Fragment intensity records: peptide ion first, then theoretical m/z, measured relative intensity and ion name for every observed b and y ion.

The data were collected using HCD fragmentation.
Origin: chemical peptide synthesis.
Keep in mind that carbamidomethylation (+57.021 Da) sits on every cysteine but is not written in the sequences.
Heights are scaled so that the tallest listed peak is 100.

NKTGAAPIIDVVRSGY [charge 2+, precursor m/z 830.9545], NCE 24
182.081(4) y1+
243.145(49) b2+
344.193(29) b3+
401.214(6) b4+
472.251(25) b5+
482.236(24) y4+
543.289(92) b6+
581.304(6) y5+
668.391(13) b13++
680.373(24) y6+
709.886(4) y14++
711.907(6) b14++
740.418(15) b15++
753.425(7) b8+
773.933(15) y15++
795.400(15) y7+
866.509(9) b9+
908.484(6) y8+
981.536(14) b10+
1021.568(2) y9+
1080.605(2) b11+
1118.620(100) y10+
1179.673(5) b12+
1189.658(29) y11+
1260.695(6) y12+
1317.716(29) y13+
1418.764(67) y14+

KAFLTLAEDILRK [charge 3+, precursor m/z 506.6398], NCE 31
147.113(13) y1+
200.139(10) b2+
208.653(2) y3++
265.195(28) y4++
281.173(2) b5++
303.214(17) y2+
322.708(26) y5++
337.715(1) b6++
347.208(6) b3+
373.234(5) b7++
387.229(31) y6++
416.298(64) y3+
422.748(52) y7++
460.292(21) b4+
479.290(20) y8++
529.382(48) y4+
529.814(36) y9++
561.340(59) b5+
586.356(32) y10++
644.409(100) y5+
659.890(60) y11++
674.424(67) b6+
686.403(13) b12++
695.409(74) y12++
745.461(35) b7+
773.452(92) y6+
844.489(90) y7+
874.503(6) b8+
957.573(18) y8+
989.530(17) b9+
1058.620(18) y9+
1102.614(1) b10+
1171.704(4) y10+

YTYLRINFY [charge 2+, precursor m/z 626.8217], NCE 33
182.081(23) y1+
265.118(27) b2+
329.150(16) y2+
428.182(2) b3+
462.751(2) b7++
536.285(1) b8++
697.367(14) b5+
712.378(20) y5+
810.451(6) b6+
825.462(35) y6+
924.494(34) b7+
988.525(100) y7+
1071.562(11) b8+
1089.573(33) y8+

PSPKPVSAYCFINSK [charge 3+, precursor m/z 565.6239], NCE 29
147.113(18) y1+
185.092(53) b2+
234.145(20) y2+
254.150(4) b5++
303.684(9) b6++
304.674(2) y5++
347.200(5) b7++
348.188(37) y3+
382.719(16) b8++
384.689(15) y6++
410.240(10) b4+
461.272(31) y4+
464.250(8) b9++
466.221(20) y7++
507.293(3) b5+
544.266(9) b10++
606.361(9) b6+
608.340(69) y5+
617.800(3) b11++
643.316(27) y11++
693.393(7) b7+
707.363(19) y12++
731.363(7) b13++
755.890(41) y13++
764.430(34) b8+
768.371(100) y6+
799.406(30) y14++
927.493(16) b9+
931.434(48) y7+
1002.471(16) y8+
1089.503(26) y9+
1188.572(3) y10+
1234.593(2) b11+
1285.625(38) y11+